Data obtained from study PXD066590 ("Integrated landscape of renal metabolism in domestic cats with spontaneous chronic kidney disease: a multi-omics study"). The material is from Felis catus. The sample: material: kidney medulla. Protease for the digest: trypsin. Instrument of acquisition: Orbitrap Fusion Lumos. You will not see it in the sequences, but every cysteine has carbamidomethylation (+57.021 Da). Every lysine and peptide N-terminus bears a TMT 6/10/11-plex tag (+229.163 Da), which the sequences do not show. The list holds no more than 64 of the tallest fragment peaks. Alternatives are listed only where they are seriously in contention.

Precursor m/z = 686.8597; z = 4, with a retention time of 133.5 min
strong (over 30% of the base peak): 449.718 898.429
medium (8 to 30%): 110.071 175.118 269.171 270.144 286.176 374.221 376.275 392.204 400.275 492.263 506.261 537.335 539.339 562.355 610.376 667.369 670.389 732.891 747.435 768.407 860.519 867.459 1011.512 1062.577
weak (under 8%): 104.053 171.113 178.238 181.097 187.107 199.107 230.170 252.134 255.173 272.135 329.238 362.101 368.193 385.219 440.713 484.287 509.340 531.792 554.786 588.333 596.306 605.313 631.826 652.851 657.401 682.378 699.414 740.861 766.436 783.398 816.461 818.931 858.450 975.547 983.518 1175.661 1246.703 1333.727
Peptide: VAHMDDLPTAMSALSDLHAYK
Probability: 0.99
Calculated monoisotopic mass: 2743.4079 Da
Matched intensity: 84%
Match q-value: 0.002
Precursor neutral mass: 2743.410 Da
Cleavage: one end was not made by the enzyme
Residues whose order the peaks leave open: M4-D5
Peaks accounted for: 104.053 [imm M], 110.071 [imm H], 171.113 [internal-PT-CO], 181.097 [internal-PT-H2O], 199.107 [internal-PT], 230.170 [whole tag], 252.134 [internal-PTA-H2O], 269.171 [b3++], 270.144 [internal-PTA], 329.238 [b1], 362.101 [internal-MDD], 374.221 [y4++], 376.275 [y1], 392.204 [b5++], 400.275 [b2], 440.713 [b6-H2O++], 449.718 [b6++], 506.261 [b7++], 509.340 [a3], 531.792 [y7++], 537.335 [b3], 539.339 [y2], 554.786 [b8++], 588.333 [y8++], 596.306 [b9-H2O++], 605.313 [b9++], 610.376 [y3], 631.826 [b10-H2O++], 667.369 [y10++], 732.891 [y11++], 740.861 [b12-H2O++], 747.435 [y4], 768.407 [y12++], 783.398 [b5], 818.931 [y13++], 858.450 [y14-H2O++], 860.519 [y5], 867.459 [y14++], 898.429 [b6], 975.547 [y6], 983.518 [a7], 1011.512 [b7], 1062.577 [y7], 1175.661 [y8], 1246.703 [y9], 1333.727 [y10]